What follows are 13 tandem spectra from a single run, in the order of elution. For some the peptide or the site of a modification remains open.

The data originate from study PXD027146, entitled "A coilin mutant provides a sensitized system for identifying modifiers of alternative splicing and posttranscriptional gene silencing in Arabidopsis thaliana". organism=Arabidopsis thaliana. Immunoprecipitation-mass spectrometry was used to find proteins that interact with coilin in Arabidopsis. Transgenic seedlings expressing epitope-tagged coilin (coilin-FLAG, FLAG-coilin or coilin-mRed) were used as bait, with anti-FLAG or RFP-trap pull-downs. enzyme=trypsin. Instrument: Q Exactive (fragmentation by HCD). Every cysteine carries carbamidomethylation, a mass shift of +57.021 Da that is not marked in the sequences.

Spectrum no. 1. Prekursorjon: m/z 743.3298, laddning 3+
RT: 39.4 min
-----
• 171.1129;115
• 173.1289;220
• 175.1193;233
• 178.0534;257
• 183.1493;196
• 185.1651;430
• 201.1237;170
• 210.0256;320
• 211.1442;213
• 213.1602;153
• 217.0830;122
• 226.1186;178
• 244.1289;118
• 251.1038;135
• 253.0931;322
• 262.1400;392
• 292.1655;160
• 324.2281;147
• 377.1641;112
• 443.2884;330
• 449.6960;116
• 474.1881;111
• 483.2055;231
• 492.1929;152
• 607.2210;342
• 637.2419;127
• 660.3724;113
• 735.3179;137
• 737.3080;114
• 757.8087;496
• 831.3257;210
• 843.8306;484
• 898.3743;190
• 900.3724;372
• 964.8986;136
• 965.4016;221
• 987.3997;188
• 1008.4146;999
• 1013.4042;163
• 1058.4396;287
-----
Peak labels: 175.1193 = y(1) | 965.4016 = y(7) | 483.2055 = y(7)²⁺ | 757.8087 = y(12)²⁺ | 843.8306 = y(14)²⁺ | 900.3724 = y(15)²⁺ | 964.8986 = y(16)²⁺ | 1008.4146 = y(17)²⁺ | 213.1602 = b(2) | 185.1651 = a(2)
Ranking:
1. VISELGDSAFEDQCGRCER, fairly high, 90%

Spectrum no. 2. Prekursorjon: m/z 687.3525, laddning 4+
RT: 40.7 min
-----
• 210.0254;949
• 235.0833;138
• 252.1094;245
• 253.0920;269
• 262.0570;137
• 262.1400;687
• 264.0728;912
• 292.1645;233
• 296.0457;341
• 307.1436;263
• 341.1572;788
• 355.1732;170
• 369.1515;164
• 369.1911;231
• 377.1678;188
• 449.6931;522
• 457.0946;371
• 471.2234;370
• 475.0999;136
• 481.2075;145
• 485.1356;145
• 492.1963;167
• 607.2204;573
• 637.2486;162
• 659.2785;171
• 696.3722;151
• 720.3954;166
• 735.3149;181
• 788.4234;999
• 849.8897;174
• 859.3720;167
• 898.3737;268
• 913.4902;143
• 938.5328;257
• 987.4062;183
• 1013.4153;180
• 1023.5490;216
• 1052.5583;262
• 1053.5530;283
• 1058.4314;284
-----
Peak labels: 307.1436 = y(2) | 696.3722 = y(5) | 1052.5583 = y(9) | 1053.5530 = y(9) 13C
Ranking:
1. TADGDEGGKHQLITATVNGGKLYICK, low, 60%

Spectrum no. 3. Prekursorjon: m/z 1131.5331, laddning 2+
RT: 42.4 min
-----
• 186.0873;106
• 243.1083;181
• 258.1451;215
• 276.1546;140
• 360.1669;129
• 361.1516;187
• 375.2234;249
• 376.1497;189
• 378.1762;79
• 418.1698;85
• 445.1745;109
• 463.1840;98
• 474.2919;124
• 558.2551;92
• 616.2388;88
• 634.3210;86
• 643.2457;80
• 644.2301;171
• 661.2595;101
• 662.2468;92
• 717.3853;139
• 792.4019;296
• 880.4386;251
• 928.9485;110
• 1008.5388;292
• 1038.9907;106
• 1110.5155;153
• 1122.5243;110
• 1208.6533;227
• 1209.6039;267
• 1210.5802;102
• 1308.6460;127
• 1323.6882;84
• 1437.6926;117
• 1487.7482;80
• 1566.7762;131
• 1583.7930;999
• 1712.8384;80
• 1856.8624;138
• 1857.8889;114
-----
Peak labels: 276.1546 = y(2) | 375.2234 = y(3) | 474.2919 = y(4) | 880.4386 = y(7) | 1008.5388 = y(8) | 1208.6533 = y(10) | 1323.6882 = y(11) | 1583.7930 = y(13) | 792.4019 = y(13)²⁺ | 1712.8384 = y(14) | 928.9485 = y(16)²⁺ | 1038.9907 = y(18)²⁺ | 186.0873 = b(2) | 243.1083 = b(3) | 258.1451 = y(2)-H2O | 1566.7762 = y(13)-NH3 | 661.2595 = b(7)-H2O | 662.2468 = b(7)-NH3 | 1122.5243 = precursor-H2O²⁺ | 376.1497 = internal-PYD | 463.1840 = internal-PYDS
Ranking:
1. ANGYGSEPYDSIKYNEVVEK, high, 99%

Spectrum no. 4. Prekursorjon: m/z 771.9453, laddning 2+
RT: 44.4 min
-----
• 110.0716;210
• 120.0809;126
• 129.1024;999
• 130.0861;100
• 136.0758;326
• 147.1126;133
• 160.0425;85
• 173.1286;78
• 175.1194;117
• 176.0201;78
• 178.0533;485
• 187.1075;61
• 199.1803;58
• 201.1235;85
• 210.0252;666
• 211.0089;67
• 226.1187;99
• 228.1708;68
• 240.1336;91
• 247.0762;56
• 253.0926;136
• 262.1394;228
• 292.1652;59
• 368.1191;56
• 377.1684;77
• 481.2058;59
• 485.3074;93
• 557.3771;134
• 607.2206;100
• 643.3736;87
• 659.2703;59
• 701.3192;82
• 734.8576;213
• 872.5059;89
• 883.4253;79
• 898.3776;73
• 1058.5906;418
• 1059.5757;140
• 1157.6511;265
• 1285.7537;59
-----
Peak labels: 175.1194 = y(1) | 557.3771 = y(5) | 872.5059 = y(8) | 1058.5906 = y(10) | 1157.6511 = y(11) | 1285.7537 = y(12) | 643.3736 = y(12)²⁺ | 485.3074 = b(5) | 240.1336 = b(3)-H2O
Ranking:
1. GTVKVGETVDLVGLR, fairly high, 90%

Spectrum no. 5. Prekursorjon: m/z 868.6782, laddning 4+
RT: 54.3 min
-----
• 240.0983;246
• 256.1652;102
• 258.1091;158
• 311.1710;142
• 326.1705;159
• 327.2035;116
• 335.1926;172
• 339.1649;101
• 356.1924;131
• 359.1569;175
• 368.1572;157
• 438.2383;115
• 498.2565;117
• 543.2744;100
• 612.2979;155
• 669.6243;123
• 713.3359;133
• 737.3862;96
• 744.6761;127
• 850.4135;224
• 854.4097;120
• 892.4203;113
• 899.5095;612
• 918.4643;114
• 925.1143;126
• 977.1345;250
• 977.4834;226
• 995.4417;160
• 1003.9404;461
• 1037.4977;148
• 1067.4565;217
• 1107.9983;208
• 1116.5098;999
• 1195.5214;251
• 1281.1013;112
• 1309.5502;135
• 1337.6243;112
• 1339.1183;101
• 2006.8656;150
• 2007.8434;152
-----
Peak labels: 335.1926 = y(3) | 498.2565 = y(4) | 612.2979 = y(5) | 713.3359 = y(6) | 850.4135 = y(7) | 1067.4565 = y(9) | 1195.5214 = y(11) | 1309.5502 = y(12) | 2006.8656 = y(18) | 1003.9404 = y(18)²⁺ | 669.6243 = y(18)³⁺ | 1116.5098 = y(20)²⁺ | 744.6761 = y(20)³⁺ | 1281.1013 = y(23)²⁺ | 854.4097 = y(23)³⁺ | 1337.6243 = y(24)²⁺ | 925.1143 = y(25)³⁺ | 977.1345 = y(27)³⁺ | 543.2744 = b(5) | 995.4417 = y(18)-NH3²⁺ | 1107.9983 = y(20)-NH3²⁺ | 326.1705 = b(3)-H2O | 240.0983 = internal-EQ-H2O | 256.1652 = internal-GVV | 258.1091 = internal-EQ | 327.2035 = internal-AGVV | 356.1924 = internal-QAGV | 359.1569 = internal-TEQ
Ranking:
1. ITEQAGVVLTLDPKPIEGDWNGAGCHTNYSTK, fairly high, 90%

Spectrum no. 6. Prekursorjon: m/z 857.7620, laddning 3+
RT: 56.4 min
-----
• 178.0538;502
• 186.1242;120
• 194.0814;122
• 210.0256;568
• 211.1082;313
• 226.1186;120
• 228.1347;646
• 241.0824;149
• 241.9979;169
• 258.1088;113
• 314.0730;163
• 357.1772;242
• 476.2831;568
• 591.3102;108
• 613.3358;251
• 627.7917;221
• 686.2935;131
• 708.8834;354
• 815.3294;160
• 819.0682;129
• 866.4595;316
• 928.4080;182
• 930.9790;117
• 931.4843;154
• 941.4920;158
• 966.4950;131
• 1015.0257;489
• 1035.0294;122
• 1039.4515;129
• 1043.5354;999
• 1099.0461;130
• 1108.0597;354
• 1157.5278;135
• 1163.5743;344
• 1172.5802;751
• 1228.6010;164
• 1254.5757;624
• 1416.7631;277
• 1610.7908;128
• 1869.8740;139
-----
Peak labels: 476.2831 = y(5) | 591.3102 = y(6) | 1416.7631 = y(12) | 708.8834 = y(12)²⁺ | 866.4595 = y(15)²⁺ | 930.9790 = y(16)²⁺ | 966.4950 = y(17)²⁺ | 1015.0257 = y(18)²⁺ | 1043.5354 = y(19)²⁺ | 1108.0597 = y(20)²⁺ | 1172.5802 = y(21)²⁺ | 228.1347 = b(2) | 357.1772 = b(3) | 1035.0294 = y(19)-NH3²⁺ | 1099.0461 = y(20)-H2O²⁺ | 1163.5743 = y(21)-H2O²⁺ | 211.1082 = b(2)-NH3 | 186.1242 = internal-GK | 226.1186 = internal-GPA | 258.1088 = internal-QE | 931.4843 = y(16)²⁺ 13C
Ranking:
1. VQEEGPAESLDYRVFFLDGSGKK, fairly high, 90%

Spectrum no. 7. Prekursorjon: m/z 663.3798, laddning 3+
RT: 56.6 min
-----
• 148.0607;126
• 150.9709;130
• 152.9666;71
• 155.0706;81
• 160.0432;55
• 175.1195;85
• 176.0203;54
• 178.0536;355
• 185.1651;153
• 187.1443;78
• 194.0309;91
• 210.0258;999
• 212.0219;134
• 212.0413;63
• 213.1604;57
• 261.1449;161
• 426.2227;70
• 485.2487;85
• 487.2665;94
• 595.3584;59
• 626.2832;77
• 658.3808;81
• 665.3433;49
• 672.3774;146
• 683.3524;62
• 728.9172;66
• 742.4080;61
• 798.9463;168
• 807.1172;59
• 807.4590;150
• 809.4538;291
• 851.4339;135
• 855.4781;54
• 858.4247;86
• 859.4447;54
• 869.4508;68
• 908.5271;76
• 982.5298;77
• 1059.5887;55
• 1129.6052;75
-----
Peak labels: 148.0607 = y(1) | 261.1449 = y(2) | 1059.5887 = b(10) | 672.3774 = b(14)²⁺ | 728.9172 = b(15)²⁺ | 742.4080 = y(16)-NH3²⁺ | 798.9463 = b(17)-H2O²⁺
Ranking:
1. FAIREGGKTVGAGVIGTILE, fairly high, 90%

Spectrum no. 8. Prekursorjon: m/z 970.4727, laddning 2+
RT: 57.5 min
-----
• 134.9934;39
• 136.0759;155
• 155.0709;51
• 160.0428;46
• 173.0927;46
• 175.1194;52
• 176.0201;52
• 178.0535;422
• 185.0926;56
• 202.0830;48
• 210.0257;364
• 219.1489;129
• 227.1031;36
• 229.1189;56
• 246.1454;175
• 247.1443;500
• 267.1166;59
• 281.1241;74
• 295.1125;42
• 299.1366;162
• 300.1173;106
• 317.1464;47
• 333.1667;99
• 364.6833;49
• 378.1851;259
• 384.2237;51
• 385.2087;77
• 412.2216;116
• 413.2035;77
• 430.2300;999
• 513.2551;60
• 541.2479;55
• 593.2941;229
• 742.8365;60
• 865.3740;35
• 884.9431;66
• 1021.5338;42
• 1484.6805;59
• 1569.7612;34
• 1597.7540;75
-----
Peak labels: 173.0927 = y(2) | 1484.6805 = b(13) | 742.8365 = b(13)²⁺ | 1597.7540 = b(14) | 1569.7612 = a(14) | 136.0759 = immonium Y
Ranking:
1. FSYALSREDTENAILGGP, low, 60%

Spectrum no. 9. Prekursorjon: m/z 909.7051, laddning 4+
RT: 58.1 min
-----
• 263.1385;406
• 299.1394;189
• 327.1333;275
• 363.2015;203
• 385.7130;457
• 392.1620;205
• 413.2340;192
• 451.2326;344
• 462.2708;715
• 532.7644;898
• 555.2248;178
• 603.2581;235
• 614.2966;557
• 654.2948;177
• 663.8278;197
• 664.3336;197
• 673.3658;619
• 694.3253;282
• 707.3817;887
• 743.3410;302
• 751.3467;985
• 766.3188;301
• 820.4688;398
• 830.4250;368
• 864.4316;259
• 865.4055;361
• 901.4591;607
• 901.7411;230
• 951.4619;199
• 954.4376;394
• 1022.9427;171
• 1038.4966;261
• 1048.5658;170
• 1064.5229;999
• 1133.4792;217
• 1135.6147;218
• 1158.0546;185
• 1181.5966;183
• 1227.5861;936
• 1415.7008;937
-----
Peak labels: 707.3817 = y(7) | 820.4688 = y(8) | 1048.5658 = y(10) | 1135.6147 = y(11) | 865.4055 = y(24)³⁺ | 1158.0546 = b(21)²⁺ | 901.7411 = b(24)³⁺ | 327.1333 = b(3)-H2O
Ranking:
1. SEQRSQVVKEGYTIHGNTGDQWSDLLGFAVASR, low, 60%

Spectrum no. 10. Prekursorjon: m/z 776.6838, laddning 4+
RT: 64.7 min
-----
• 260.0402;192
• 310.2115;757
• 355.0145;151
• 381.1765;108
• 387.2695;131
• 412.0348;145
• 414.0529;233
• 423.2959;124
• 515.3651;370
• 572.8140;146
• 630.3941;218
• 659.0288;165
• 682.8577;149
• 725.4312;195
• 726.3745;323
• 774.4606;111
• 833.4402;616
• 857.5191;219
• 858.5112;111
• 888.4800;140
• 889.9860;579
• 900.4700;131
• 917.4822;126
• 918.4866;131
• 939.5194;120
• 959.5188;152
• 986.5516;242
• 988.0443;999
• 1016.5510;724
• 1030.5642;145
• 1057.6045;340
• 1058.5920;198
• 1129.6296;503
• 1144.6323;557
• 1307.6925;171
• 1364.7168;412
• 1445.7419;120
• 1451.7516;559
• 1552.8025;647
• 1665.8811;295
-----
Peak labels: 387.2695 = y(3) | 515.3651 = y(4) | 630.3941 = y(5) | 857.5191 = y(7) | 986.5516 = y(8) | 1057.6045 = y(9) | 1144.6323 = y(10) | 572.8140 = y(10)²⁺ | 1307.6925 = y(11) | 1364.7168 = y(12) | 682.8577 = y(12)²⁺ | 1451.7516 = y(13) | 726.3745 = y(13)²⁺ | 1552.8025 = y(14) | 1665.8811 = y(15) | 833.4402 = y(15)²⁺ | 889.9860 = y(16)²⁺ | 939.5194 = y(17)²⁺ | 988.0443 = y(18)²⁺ | 659.0288 = y(18)³⁺ | 725.4312 = b(8) | 888.4800 = b(9) | 959.5188 = b(10) | 1016.5510 = b(11) | 1129.6296 = b(12) | 310.2115 = internal-IPV | 423.2959 = internal-IPVI
Ranking:
1. VKAAVNAAYAGIPVIITSGYSAENIDKVLR, high, 99%

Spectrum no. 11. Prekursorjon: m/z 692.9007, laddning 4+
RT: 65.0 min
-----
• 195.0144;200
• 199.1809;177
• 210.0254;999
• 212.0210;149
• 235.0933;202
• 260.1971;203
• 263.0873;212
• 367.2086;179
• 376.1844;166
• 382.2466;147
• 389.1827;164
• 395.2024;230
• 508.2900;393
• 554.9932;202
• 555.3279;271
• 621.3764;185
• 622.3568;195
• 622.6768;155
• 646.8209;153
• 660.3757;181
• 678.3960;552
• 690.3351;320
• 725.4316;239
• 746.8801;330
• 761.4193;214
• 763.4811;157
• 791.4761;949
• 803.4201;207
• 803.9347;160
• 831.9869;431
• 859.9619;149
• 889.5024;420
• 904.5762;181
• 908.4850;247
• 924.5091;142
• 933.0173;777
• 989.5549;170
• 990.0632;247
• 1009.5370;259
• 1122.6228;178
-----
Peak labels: 260.1971 = y(2) | 725.4316 = y(12)²⁺ | 831.9869 = y(15)²⁺ | 554.9932 = y(15)³⁺ | 889.5024 = y(16)²⁺ | 933.0173 = y(17)²⁺ | 622.3568 = y(17)³⁺ | 989.5549 = y(18)²⁺ | 395.2024 = b(4) | 508.2900 = b(5) | 621.3764 = b(6) | 678.3960 = b(7) | 791.4761 = b(8) | 904.5762 = b(9) | 660.3757 = b(14)²⁺ | 924.5091 = y(17)-NH3²⁺ | 1122.6228 = y(21)-NH3²⁺ | 367.2086 = a(4) | 763.4811 = a(8) | 555.3279 = y(15)³⁺ 13C | 990.0632 = y(18)²⁺ 13C
Ranking:
1. GTVHLIGLLSDGGVHSRLDQVQLLLK, fairly high, 90%

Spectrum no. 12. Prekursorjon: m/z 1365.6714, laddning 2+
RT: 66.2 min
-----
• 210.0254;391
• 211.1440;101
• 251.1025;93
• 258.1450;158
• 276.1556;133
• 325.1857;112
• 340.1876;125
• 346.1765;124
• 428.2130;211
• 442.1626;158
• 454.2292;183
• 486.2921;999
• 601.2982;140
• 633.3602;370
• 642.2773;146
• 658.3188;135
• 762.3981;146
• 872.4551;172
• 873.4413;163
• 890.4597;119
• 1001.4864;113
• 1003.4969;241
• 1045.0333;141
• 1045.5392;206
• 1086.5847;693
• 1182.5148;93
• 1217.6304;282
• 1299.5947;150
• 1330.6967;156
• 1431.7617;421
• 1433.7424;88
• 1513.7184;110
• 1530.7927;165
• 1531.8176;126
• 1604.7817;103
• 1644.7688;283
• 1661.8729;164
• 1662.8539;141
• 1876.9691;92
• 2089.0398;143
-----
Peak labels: 276.1556 = y(2) | 486.2921 = y(4) | 633.3602 = y(5) | 762.3981 = y(6) | 890.4597 = y(7) | 1086.5847 = y(9) | 1217.6304 = y(10) | 1330.6967 = y(11) | 1431.7617 = y(12) | 1661.8729 = y(14) | 1876.9691 = y(16) | 2089.0398 = y(18) | 1045.0333 = y(18)²⁺ | 642.2773 = b(5) | 1299.5947 = b(11) | 1513.7184 = b(13) | 1644.7688 = b(14) | 258.1450 = y(2)-H2O | 872.4551 = y(7)-H2O | 873.4413 = y(7)-NH3 | 346.1765 = b(3)-H2O | 1182.5148 = b(10)-H2O | 211.1440 = internal-PI | 251.1025 = internal-SY | 325.1857 = internal-PVQ | 340.1876 = internal-PIE | 428.2130 = internal-PDSK | 442.1626 = internal-YYD | 454.2292 = internal-PVQE | 601.2982 = internal-PVQEF | 658.3188 = internal-PDSKMV | 1045.5392 = y(18)²⁺ 13C
Ranking:
1. ISYYDPDSKMVTLMPVQEFPIEK, high, 99%

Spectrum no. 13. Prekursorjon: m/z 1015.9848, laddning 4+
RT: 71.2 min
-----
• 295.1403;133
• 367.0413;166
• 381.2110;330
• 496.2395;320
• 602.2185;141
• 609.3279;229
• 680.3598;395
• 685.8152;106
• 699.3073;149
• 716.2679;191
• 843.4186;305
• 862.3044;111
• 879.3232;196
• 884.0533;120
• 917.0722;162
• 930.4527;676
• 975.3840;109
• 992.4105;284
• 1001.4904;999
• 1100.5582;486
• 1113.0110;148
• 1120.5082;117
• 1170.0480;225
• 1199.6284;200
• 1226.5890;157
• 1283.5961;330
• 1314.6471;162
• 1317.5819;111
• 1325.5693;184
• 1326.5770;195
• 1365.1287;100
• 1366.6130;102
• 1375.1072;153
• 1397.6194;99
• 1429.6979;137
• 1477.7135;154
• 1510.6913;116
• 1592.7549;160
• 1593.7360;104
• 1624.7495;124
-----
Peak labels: 381.2110 = y(3) | 496.2395 = y(4) | 609.3279 = y(5) | 680.3598 = y(6) | 843.4186 = y(7) | 930.4527 = y(8) | 1001.4904 = y(9) | 1100.5582 = y(10) | 1199.6284 = y(11) | 1314.6471 = y(12) | 1477.7135 = y(13) | 1592.7549 = y(14) | 1113.0110 = y(20)²⁺ | 1170.0480 = y(21)²⁺ | 1226.5890 = y(22)²⁺ | 1365.1287 = y(24)²⁺ | 1283.5961 = y(33)³⁺ | 1429.6979 = b(12)-NH3 | 602.2185 = internal-PSQCE | 716.2679 = internal-PSQCEN
Ranking:
1. VIPSQCENYIKNYINGGQFDKDYDVVASYAIDYAK, high, 99%